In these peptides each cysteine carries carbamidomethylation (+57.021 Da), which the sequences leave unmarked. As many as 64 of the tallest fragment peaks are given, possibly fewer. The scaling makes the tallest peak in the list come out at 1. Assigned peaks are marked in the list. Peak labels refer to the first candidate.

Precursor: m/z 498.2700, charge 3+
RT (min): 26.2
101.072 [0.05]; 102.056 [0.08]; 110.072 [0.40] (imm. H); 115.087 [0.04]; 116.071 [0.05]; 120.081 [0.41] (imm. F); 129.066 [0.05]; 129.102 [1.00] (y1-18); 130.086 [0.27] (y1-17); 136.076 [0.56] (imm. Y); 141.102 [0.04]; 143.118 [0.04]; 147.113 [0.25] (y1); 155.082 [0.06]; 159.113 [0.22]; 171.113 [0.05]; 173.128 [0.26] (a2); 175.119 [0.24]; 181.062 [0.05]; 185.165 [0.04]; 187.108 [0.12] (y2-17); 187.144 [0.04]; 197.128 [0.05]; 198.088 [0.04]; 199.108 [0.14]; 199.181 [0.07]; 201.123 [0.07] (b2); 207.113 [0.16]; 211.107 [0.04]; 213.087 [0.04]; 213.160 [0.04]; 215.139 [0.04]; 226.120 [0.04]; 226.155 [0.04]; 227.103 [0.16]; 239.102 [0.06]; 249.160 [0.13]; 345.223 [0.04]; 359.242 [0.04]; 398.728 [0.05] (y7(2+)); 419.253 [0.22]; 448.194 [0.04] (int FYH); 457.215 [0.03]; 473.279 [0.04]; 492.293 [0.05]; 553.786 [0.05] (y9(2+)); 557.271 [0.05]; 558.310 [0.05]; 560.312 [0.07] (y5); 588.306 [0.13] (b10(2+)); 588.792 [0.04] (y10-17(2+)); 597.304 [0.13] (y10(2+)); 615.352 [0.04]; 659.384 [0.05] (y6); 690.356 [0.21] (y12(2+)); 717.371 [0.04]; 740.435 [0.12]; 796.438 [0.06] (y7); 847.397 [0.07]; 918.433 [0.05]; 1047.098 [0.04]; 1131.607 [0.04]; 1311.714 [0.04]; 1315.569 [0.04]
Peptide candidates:
1. ISVSFYHVKNNGK, probability 0.99
Modifications: none
Theoretical neutral mass: 1491.7834 Da
Share of listed intensity explained: 57%

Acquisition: Organism of origin: Homo sapiens. Experimental condition: material: peripheral blood mononuclear cells; treatment: inflammatory stimulation plus dexamethasone; extract: nuclear proteins; method: Q Exactive LC-MS/MS. Digestion protease: trypsin. Ion dissociation was performed by HCD.